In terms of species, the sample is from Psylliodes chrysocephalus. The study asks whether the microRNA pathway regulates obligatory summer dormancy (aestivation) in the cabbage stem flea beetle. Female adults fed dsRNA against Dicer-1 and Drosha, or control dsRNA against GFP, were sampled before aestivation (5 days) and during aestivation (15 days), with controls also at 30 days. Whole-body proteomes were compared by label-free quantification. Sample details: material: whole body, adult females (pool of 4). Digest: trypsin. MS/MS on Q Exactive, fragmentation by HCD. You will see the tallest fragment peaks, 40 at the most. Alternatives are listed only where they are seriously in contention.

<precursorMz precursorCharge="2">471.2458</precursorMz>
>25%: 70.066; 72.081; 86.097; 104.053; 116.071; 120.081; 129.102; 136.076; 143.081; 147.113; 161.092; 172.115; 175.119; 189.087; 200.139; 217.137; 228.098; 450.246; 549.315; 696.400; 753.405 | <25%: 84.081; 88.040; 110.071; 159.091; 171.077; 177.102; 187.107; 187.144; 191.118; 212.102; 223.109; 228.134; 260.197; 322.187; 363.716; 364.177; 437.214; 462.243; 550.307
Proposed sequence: STGFVQFR
Confidence in the match: confident, 99%
Modified residues: none; Monoisotopic mass: 940.4767 Da; Error: +0.4 ppm; Explained intensity: 38%; Cleavages seen: 5 of 7; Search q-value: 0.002; Protein match: Farnesoic acid O-methyl transferase domain-containing protein (PSYICH_LOCUS7491, A0A9P0CVC4); Location: 20-27; Organism: Psylliodes chrysocephalus; Measured neutral mass: 940.477 Da; Peptide ends: one end was not made by the enzyme
Marked peaks: 72.081 = imm V, 120.081 = imm F, 161.092 = a2, 171.077 = b2-H2O, 175.119 = y1, 189.087 = b2, 228.098 = b3-H2O, 322.187 = y2, 450.246 = y3, 462.243 = p-H2O^2, 549.315 = y4, 753.405 = y6